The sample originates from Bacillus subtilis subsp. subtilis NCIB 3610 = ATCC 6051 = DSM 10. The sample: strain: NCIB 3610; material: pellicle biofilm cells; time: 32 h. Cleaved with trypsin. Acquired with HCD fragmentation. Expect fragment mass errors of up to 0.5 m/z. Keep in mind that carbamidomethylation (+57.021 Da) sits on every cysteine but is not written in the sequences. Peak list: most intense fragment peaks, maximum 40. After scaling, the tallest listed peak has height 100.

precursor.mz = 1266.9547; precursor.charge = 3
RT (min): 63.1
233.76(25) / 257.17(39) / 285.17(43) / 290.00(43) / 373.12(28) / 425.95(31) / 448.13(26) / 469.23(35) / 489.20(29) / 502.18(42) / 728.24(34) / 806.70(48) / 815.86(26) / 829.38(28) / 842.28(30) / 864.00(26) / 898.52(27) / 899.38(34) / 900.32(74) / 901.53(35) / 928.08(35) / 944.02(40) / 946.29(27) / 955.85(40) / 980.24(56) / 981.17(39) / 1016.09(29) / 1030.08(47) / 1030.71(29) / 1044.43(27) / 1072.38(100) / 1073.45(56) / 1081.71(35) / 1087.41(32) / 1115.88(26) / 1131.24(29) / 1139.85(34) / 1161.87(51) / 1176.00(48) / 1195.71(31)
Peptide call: HFYINDRPVGELGLNAYVAGYYDVPVLMVAGDDR
Est. probability: 0.90
PTMs: none
Monoisotopic mass: 3797.8512 Da
Precursor error: -2.3 ppm
Explained intensity: 35%
Cleavages seen: 8 of 33
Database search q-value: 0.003
From protein: D-aminopeptidase (dppA, P26902)
Measured neutral mass: 3797.842 Da
Order not shown by the fragments: H1-F2, I4-R7, P8-Y17, A19-Y21, Y22-V24, P25-D32, D33-R34
Ion assignments:
mz,ion
257.17,a2
285.17,b2
290.00,y2
448.13,b3
806.70,b14^2 or y14^2
946.29,b7
980.24,b17^2
1030.08,b18^2
1072.38,y10
1073.45,y10 13C
1176.00,b21^2